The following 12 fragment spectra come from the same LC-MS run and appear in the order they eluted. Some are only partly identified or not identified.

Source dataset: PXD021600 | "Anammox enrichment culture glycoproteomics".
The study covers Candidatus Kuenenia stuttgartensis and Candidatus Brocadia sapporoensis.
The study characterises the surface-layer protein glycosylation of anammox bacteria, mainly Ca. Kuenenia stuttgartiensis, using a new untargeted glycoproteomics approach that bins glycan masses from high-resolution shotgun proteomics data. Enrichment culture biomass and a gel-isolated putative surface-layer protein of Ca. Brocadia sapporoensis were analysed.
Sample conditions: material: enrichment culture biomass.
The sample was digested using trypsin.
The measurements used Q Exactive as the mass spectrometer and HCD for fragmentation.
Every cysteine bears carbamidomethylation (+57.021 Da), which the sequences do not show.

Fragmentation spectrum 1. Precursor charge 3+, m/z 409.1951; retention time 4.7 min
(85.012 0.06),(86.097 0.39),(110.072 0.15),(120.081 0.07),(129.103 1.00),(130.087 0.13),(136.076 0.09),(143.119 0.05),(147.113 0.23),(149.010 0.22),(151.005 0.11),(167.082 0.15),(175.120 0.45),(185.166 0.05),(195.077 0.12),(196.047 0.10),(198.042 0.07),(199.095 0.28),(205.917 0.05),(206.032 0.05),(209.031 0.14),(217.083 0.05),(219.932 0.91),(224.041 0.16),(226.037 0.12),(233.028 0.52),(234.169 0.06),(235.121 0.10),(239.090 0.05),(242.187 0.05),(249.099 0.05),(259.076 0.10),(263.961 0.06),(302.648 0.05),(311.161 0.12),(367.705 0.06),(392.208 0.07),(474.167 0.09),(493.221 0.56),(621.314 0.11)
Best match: QM[Oxidation]TDLKGTCR
Confidence: good, 90%
Formula: C47H84N16O18S2; Share of listed intensity explained: 27%; Measured neutral mass: 1224.563 Da; Stretches of unproven order: Q1-D4, G7-C9
Fragment matches: immonium L/I (86.097) | y_1 (175.120) | b_2-17 (259.076) | y_5-17(2+) (302.648) | y_5(2+) (311.161) | y_6(2+) (367.705) | b_4-18 (474.167) | y_4 (493.221) | y_5 (621.314)

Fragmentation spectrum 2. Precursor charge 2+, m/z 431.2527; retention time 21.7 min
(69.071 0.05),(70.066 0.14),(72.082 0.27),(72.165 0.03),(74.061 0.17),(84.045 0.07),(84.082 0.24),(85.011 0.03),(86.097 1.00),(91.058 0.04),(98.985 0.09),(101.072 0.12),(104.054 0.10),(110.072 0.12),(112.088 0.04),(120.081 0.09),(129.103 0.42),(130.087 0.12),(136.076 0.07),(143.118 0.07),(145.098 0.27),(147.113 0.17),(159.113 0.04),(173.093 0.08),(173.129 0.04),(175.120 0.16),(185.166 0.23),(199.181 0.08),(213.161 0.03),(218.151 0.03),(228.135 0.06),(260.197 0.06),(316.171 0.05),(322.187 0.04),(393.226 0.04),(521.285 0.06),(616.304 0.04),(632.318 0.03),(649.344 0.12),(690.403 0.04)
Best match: IVQQAFR
Confidence: firm, 99%
Formula: C39H64N12O10; Share of listed intensity explained: 48%; Measured neutral mass: 860.491 Da; Stretches of unproven order: I1-V2
Fragment matches: immonium V (72.082) | immonium Q-17 (84.045) | immonium L/I (86.097) | immonium Q (101.072) | immonium R-17 (112.088) | immonium F (120.081) | y_1 (175.120) | a_2 (185.166) | b_2 (213.161) | internal VQ (228.135) | y_2 (322.187) | y_3 (393.226) | y_4 (521.285) | y_5-17 (632.318) | y_5 (649.344)

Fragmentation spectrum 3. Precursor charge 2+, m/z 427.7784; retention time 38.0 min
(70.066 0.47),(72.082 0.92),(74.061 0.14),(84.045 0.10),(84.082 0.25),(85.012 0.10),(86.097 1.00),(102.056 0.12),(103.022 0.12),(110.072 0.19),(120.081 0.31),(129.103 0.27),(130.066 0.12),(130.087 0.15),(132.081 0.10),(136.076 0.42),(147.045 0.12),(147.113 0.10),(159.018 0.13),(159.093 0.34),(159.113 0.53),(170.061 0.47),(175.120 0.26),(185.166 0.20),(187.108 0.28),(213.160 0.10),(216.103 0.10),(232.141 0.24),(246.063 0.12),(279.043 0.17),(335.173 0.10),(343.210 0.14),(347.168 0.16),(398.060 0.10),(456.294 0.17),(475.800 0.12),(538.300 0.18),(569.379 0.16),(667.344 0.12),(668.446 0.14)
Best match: SVVIIPAR
Confidence: firm, 99%
Formula: C39H71N11O10; Share of listed intensity explained: 47%; Measured neutral mass: 853.542 Da; Stretches of unproven order: S1-V2, P6-A7
Fragment matches: immonium P (70.066) | immonium V (72.082) | immonium L/I (86.097) | a_2 (159.113) | y_1 (175.120) | internal VI-28 (185.166) | b_2 (187.108) | internal VI (213.160) | y_3 (343.210) | y_4 (456.294) | y_5 (569.379) | y_6 (668.446)

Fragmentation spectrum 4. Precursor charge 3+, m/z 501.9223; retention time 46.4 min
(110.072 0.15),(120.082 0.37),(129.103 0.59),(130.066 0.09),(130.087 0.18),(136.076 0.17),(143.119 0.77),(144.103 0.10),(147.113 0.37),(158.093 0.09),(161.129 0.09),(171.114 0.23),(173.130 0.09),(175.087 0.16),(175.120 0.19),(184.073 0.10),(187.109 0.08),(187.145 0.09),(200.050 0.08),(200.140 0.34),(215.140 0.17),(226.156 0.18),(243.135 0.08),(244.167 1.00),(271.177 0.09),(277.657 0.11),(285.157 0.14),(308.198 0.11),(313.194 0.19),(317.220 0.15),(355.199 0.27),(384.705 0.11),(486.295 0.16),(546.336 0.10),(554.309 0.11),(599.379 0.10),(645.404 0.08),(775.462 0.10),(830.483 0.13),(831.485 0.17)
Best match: NNFRDEELLEPK
Confidence: good, 90%
Formula: C65H102N18O23; Share of listed intensity explained: 42%; Measured neutral mass: 1502.745 Da; Stretches of unproven order: N1-E7
Fragment matches: immonium F (120.082) | y_1-18 (129.103) | y_1-17 (130.087) | y_1 (147.113) | y_3(2+) (187.109) | y_2-18 (226.156) | y_2 (244.167) | y_3-18 (355.199) | y_4 (486.295) | y_5 (599.379)

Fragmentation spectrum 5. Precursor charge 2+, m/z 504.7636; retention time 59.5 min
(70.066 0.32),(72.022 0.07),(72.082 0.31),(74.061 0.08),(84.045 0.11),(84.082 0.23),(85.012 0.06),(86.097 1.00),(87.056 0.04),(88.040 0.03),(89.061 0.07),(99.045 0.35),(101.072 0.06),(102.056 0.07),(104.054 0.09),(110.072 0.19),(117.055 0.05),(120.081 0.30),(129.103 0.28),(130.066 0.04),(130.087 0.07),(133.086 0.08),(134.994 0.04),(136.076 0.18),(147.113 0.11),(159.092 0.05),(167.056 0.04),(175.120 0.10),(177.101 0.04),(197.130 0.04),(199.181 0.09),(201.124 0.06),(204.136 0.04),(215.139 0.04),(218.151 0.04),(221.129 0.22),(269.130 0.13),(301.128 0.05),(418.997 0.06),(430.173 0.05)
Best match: TFNWEIAK
Confidence: good, 90%
Formula: C48H69N11O13; Share of listed intensity explained: 51%; Measured neutral mass: 1007.513 Da; Stretches of unproven order: T1-I6
Fragment matches: a_1 (74.061) | immonium E-18 (84.045) | immonium K-17 (84.082) | immonium L/I (86.097) | immonium N (87.056) | immonium E (102.056) | immonium F (120.081) | y_1-18 (129.103) | y_1-17 (130.087) | y_1 (147.113) | immonium W (159.092) | y_2-17 (201.124) | y_2 (218.151) | a_2 (221.129) | internal NWE (430.173)

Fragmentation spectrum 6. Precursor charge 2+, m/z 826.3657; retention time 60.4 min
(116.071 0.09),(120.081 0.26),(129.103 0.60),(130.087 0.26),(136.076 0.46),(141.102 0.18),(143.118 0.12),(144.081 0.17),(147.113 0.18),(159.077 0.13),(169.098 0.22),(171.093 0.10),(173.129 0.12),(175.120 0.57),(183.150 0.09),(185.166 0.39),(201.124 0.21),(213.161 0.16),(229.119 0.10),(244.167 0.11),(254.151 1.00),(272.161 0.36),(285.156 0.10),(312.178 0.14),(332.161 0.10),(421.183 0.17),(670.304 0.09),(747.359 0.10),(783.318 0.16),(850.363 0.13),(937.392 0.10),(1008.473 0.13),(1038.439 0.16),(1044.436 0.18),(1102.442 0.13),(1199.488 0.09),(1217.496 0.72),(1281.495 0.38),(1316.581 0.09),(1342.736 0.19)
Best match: ASIVYTSM[Oxidation]GM[Oxidation]SMADR
Confidence: tentative, 45%
Runners-up: ASIVYTSM[Oxidation]GMSM[Oxidation]ADR - tentative, 40%
Localization is not certain.
Measured neutral mass: 1650.717 Da
Fragment matches for the first candidate: immonium Y (136.076) | b_2 (159.077) | y_1 (175.120) | a_3 (244.167) | b_3-18 (254.151) | b_3 (272.161) | y_7 (783.318) | y_11-64 (1217.496) | y_11 (1281.495)

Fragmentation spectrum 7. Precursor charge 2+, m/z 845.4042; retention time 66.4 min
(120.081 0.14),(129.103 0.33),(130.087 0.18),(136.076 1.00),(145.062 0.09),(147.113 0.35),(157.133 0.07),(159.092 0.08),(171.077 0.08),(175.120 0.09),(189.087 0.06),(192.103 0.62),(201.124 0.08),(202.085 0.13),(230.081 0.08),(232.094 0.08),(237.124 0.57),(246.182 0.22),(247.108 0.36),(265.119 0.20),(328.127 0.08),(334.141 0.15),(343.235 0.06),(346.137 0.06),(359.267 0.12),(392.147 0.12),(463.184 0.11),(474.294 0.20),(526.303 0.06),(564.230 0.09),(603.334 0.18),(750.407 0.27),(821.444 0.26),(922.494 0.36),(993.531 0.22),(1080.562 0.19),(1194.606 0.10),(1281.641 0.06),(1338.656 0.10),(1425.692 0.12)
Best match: YTSGSNSATAFEDIVK
Confidence: firm, 99%
Formula: C73H112N18O28; Share of listed intensity explained: 83%; Measured neutral mass: 1688.794 Da; Stretches of unproven order: Y1-T2
Fragment matches: immonium F (120.081) | y_1-18 (129.103) | y_1-17 (130.087) | immonium Y (136.076) | internal SG (145.062) | y_1 (147.113) | internal TS-18 (171.077) | internal TS (189.087) | internal SN (202.085) | internal SGS (232.094) | a_2 (237.124) | y_2 (246.182) | b_2-18 (247.108) | b_2 (265.119) | b_3-18 (334.141) | internal SGSN (346.137) | y_3 (359.267) | internal FED (392.147) | internal AFED (463.184) | y_4 (474.294) | y_5 (603.334) | y_6 (750.407) | y_7 (821.444) | y_8 (922.494) | y_9 (993.531) | y_10 (1080.562) | y_11 (1194.606) | y_12 (1281.641) | y_13 (1338.656) | y_14 (1425.692)

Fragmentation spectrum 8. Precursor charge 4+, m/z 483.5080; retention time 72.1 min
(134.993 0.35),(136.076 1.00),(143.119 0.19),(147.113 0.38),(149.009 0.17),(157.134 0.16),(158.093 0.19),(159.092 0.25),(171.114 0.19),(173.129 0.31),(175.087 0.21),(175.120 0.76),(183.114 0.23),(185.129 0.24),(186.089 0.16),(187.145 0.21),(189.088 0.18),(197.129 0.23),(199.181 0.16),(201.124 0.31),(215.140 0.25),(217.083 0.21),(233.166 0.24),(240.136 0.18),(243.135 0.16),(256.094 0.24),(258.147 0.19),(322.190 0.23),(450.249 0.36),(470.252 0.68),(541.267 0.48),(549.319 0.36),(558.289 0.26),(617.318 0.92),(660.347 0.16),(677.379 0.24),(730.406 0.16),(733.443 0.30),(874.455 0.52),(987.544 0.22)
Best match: KVSENLGSEIGSIFGTHR
Confidence: good, 90%
Formula: C83H135N25O28; Share of listed intensity explained: 37%; Measured neutral mass: 1930.003 Da; Stretches of unproven order: K1-N5, L6-E9, G11-S12, G15-H17
Fragment matches: y_1-17 (158.093) | y_1 (175.120) | internal LGS-18 (240.136) | internal LGS (258.147) | y_4 (470.252) | b_5-17 (541.267) | b_5 (558.289) | y_5 (617.318) | y_6 (730.406) | y_8 (874.455) | y_9 (987.544)

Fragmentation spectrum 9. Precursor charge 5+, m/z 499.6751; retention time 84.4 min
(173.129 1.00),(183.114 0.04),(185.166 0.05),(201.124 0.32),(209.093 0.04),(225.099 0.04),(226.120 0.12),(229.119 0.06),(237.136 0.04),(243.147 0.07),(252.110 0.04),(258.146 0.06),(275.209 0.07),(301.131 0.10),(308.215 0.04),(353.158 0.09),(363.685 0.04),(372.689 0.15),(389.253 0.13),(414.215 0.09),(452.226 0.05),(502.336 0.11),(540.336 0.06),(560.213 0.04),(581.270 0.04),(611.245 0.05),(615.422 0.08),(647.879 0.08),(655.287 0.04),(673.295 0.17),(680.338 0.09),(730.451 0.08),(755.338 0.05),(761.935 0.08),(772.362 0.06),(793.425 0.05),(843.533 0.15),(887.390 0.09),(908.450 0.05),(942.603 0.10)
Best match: TVLYHSDGVDITNHVIDLLNKK
Confidence: firm, 99%
Formula: C111H180N30O35; Share of listed intensity explained: 71%; Measured neutral mass: 2493.339 Da; Stretches of unproven order: T1-V2, L3-V9, D10-I11, T12-N13
Fragment matches: a_2 (173.129) | b_2-18 (183.114) | b_2 (201.124) | internal HS (225.099) | internal DI (229.119) | internal HV (237.136) | internal NK (243.147) | internal NH (252.110) | y_2 (275.209) | internal YH (301.131) | y_5(2+) (308.215) | internal TNH (353.158) | y_3 (389.253) | internal LYH (414.215) | internal TNHV (452.226) | y_4 (502.336) | y_9(2+) (540.336) | y_5 (615.422) | y_11(2+) (647.879) | y_6 (730.451) | y_13(2+) (761.935) | y_7 (843.533) | y_8 (942.603)

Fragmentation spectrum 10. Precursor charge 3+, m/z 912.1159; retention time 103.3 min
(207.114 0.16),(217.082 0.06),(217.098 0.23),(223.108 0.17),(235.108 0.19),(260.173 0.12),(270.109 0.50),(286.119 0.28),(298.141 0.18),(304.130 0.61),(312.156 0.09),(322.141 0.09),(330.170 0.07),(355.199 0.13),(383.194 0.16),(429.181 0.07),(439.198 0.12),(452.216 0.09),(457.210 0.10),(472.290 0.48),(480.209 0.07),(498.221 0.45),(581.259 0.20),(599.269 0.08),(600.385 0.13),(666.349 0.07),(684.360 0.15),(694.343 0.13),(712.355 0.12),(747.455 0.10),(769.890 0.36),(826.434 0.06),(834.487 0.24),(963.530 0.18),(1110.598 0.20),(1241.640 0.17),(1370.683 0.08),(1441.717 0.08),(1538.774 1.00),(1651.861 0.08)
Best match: FSSYPGDLDTLPAEMFESFKPVTR
Confidence: firm, 99%
Formula: C125H184N28O39S; Share of listed intensity explained: 79%; Measured neutral mass: 2733.326 Da; Stretches of unproven order: F1-S2, Y4-T10, P21-R24
Fragment matches: a_2 (207.114) | internal DT (217.082) | b_2-18 (217.098) | b_2 (235.108) | internal PGD (270.109) | internal PAE (298.141) | b_3-18 (304.130) | internal LDT-18 (312.156) | b_3 (322.141) | internal LDT (330.170) | internal PGDL (383.194) | internal PAEM (429.181) | y_4 (472.290) | internal PGDLD (498.221) | internal PGDLDT (599.269) | y_5 (600.385) | y_12-18(2+) (712.355) | y_6 (747.455) | y_13(2+) (769.890) | y_14(2+) (826.434) | y_7 (834.487) | y_8 (963.530) | y_9 (1110.598) | y_10 (1241.640) | y_11 (1370.683) | y_12 (1441.717) | y_13 (1538.774) | y_14 (1651.861)

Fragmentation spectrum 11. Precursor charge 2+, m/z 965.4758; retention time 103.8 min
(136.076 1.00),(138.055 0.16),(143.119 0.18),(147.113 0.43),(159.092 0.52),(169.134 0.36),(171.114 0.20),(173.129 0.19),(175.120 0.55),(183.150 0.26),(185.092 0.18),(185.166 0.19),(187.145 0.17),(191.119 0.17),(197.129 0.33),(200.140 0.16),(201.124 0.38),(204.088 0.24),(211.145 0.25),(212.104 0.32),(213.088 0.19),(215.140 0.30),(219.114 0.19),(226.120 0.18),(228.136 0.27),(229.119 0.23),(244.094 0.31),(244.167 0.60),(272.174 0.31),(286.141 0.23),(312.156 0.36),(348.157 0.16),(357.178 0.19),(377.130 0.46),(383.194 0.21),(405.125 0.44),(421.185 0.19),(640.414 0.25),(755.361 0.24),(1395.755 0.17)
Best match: FGIDVWMTTTALNEGFK
Confidence: tentative, 60%
Measured neutral mass: 1928.937 Da
Fragment matches: y_1 (147.113) | immonium W (159.092)

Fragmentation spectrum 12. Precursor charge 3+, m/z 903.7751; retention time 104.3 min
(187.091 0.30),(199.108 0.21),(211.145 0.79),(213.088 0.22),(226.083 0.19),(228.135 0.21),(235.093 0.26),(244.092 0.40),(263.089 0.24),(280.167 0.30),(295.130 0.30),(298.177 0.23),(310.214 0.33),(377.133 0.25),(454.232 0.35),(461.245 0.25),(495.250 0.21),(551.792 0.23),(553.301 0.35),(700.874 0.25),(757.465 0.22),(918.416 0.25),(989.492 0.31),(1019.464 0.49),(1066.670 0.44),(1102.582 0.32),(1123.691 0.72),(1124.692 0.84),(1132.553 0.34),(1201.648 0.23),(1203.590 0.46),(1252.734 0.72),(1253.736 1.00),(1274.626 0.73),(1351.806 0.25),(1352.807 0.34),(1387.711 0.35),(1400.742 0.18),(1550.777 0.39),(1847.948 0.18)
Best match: MMNEWGLPTVYIAALTYEYCKR
Confidence: firm, 99%
Formula: C123H185N29O34S3; Share of listed intensity explained: 32%; Measured neutral mass: 2708.303 Da; Stretches of unproven order: E4-L7, P8-V10, Y17-R22
Fragment matches: a_2 (235.093) | b_2 (263.089) | internal PTV-18 (280.167) | internal PTV (298.177) | b_3 (377.133) | internal PTVY (461.245) | y_6 (918.416) | y_7 (1019.464) | y_8 (1132.553) | y_9 (1203.590) | y_10 (1274.626) | y_11 (1387.711) | y_12 (1550.777) | y_15 (1847.948)
Probable co-eluting peptide: AGDPLVEGPLVLQDILR, 2+, precursor 903.02. Ions: b_5 (454.232) | b_6 (553.301) | y_6 (757.465) | y_9 (1066.670) | y_10 (1123.691) | y_11 (1252.734) | y_12 (1351.806)